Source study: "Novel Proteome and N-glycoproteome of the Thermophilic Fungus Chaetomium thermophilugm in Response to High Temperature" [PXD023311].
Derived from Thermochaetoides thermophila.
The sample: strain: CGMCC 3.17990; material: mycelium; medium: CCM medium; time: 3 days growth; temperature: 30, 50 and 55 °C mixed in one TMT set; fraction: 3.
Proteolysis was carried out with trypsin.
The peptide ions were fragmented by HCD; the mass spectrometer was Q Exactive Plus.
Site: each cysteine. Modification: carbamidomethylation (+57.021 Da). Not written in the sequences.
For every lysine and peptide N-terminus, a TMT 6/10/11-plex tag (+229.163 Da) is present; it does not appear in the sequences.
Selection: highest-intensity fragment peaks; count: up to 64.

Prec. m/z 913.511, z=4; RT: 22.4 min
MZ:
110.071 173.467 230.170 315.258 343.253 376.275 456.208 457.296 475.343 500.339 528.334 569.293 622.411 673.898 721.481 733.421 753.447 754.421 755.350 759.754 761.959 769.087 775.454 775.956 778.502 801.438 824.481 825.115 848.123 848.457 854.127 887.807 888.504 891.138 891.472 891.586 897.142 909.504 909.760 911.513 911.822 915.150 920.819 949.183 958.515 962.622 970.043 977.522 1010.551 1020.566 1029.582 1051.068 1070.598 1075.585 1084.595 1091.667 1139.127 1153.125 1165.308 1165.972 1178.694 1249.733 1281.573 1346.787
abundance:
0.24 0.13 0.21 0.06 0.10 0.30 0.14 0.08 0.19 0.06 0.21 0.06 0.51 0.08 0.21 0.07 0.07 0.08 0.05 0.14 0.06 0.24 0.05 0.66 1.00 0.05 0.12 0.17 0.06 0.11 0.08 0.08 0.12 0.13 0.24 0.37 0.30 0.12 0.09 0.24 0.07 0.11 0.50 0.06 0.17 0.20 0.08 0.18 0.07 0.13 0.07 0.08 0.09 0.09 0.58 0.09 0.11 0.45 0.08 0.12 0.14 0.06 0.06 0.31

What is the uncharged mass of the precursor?
Neutral mass = 4 × (m/z − 1.00728) = 3650.015 Da.

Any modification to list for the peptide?
Modifications to report: none.

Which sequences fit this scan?
INAPAGASPNAKPQYTQHPASEAIGVFVK
ID confidence: 99%
Next best: n/a

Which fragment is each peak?
y5 (778.502), b12^2 (775.956), b17^2 (1084.595), y3 (622.411), b23^3 (920.819), b18^2 (1153.125), y6 (891.586), y11 (1346.787), b22^3 (897.142), y1 (376.275), H immonium (110.071), b8 (911.513), b18^3 (769.087), b3 (528.334), y4 (721.481), tag ion (230.170), y7 (962.622), y2 (475.343), b25^3 (977.522), b24^3 (958.515), b20^3 (825.115), internal PASEA (456.208), y9 (1178.694), b16^2 (1020.566), b7 (824.481), b14^2 (888.504), b1 (343.253), y8 (1091.667), b17-18^2 (1075.585), b15^2 (970.043), b2 (457.296), b21^3 (854.127), y11^2 (673.898), y17^2 (1051.068), b26^3 (1010.551), b6 (753.447), y12-18^2 (733.421), y10 (1249.733), a3 (500.339), a1 (315.258), internal PASEAI (569.293), internal PQYTQH (755.350), b19^3 (801.438)

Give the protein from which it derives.
Nucleoporin POM33 (POM33, G0S6T0, Chaetomium thermophilum), residues 148 to 176.

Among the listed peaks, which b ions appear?
b1, b2, b3, b6, b7, b8, b12, b14, b15, b16, b17, b18, b19, b20, b21, b22, b23, b24, b25 and b26.

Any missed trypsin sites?
None were missed.

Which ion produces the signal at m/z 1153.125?
The signal at m/z 1153.125 is annotated b18^2: the first 18 residues (INAPAGASPNAKPQYTQH), charge 2+.